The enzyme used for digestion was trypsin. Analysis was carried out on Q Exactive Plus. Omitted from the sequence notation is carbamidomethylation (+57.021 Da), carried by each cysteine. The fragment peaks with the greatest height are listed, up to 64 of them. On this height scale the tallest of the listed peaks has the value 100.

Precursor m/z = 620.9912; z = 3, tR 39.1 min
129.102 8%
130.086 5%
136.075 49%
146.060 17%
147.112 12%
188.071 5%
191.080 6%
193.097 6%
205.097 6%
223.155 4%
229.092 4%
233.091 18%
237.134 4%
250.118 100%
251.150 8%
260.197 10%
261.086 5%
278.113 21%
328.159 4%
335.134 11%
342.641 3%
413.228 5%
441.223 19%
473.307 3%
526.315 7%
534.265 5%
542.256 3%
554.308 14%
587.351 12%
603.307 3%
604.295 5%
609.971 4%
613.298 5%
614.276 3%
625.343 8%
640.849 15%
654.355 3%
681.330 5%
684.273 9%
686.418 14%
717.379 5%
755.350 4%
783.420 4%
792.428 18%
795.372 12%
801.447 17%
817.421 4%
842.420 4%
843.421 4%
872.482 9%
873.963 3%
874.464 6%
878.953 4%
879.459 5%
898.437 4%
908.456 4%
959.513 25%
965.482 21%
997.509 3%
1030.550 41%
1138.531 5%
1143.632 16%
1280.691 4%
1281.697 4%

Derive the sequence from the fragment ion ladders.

Charge 3+ and m/z 620.9912 put the neutral mass of the precursor at 1859.952 Da.

The y ions, taken from the C-terminus, build up from water plus a proton (19.018):
y1 147.112: +128.094 = K
y2 260.197: +113.085 = L/I
y4 473.307: +213.110 = possibly G + R, or N + V (order not shown)
y5 587.351: +114.044 = N
y6 686.418: +99.067 = V
y7 801.447: +115.029 = D
y8 872.482: +71.035 = A
y9 959.513: +87.031 = S
y10 1030.550: +71.037 = A
y11 1143.632: +113.082 = L/I
y12 1280.691: +137.059 = H
What is left from the last y ion to MH+: 580.27 = a stretch of undetermined residues

b ions in order from the N-terminus, measured from a proton (1.007):
b2 278.113: +277.106 = possibly N + Y (order not shown)
b3 335.134: +57.021 = G

Joining the ladders at b 335.134 and y 1280.691: 246.14 = possibly F + V (order not shown)

These steps get as far as {277.106}G{246.14}HLASADVN{213.110}LK, leaving the gaps open. Each L may be isoleucine.

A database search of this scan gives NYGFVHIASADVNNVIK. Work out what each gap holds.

277.106 Da is NY, whose residues add up to 277.106.
246.14 Da is FV, whose residues add up to 246.137.
213.110 Da is NV, whose residues add up to 213.111.
Total: 1859.953 Da calculated, 1859.952 Da from the precursor.

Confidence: firm, 99%
Interpreted peaks: a2 (250.118); imm(Y) (136.075); y10 (1030.550); y9 (959.513); b2 (278.113); GFVH internal (441.223); y15^2+ (792.428); y7 (801.447); y11 (1143.632); y12^2+ (640.849); y6 (686.418); y5 (587.351); y1 (147.112); b3 (335.134); y2 (260.197); y8 (872.482); HI internal (251.150); y1-H2O (129.102); y16^2+ iso1 (874.464); GF internal (205.097); y1-NH3 (130.086); b2-NH3 (261.086); VNN internal (328.159); NN internal (229.092); HI-CO internal (223.155); VH internal (237.134); y12 iso1 (1281.697); y15-H2O^2+ (783.420); y12 (1280.691); y4 (473.307); y16^2+ (873.963)